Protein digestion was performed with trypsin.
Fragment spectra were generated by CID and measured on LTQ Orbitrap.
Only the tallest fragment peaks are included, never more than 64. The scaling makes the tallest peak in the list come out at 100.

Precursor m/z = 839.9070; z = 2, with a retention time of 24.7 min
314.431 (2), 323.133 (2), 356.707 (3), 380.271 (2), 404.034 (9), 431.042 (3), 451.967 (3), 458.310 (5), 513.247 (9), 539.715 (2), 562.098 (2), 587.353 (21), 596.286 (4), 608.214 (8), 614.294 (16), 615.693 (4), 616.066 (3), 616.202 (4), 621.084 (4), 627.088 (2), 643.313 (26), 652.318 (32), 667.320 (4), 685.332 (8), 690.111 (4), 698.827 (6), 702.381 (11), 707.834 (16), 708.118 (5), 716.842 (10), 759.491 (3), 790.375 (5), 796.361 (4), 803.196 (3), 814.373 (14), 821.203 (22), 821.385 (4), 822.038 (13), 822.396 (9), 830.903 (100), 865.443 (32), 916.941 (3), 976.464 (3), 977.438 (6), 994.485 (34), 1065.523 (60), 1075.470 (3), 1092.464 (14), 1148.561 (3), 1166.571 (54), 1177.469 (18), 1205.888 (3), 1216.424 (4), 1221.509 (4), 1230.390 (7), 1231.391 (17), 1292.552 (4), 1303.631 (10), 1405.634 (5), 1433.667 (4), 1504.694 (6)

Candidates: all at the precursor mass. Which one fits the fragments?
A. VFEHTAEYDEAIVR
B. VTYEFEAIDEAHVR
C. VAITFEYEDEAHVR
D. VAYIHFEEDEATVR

Which one? A, VFEHTAEYDEAIVR.

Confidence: almost certain, 99%
Peak identities: y4 458.31, b4 513.25, y5 587.35, b5-H2O 596.29, b5 614.29, y11-H2O++ 643.31, y11++ 652.32, b6-H2O 667.32, b6 685.33, y6 702.38, y12-H2O++ 707.83, y12++ 716.84, y13++ 790.38, b7-H2O 796.36, b7 814.37, precursor-H2O++ 830.90, y7 865.44, b8 977.44, y8 994.49, y9 1065.52, b9 1092.46, y10-H2O 1148.56, y10 1166.57, b10 1221.51, b11 1292.55, y11 1303.63, b12 1405.63, b13 1504.69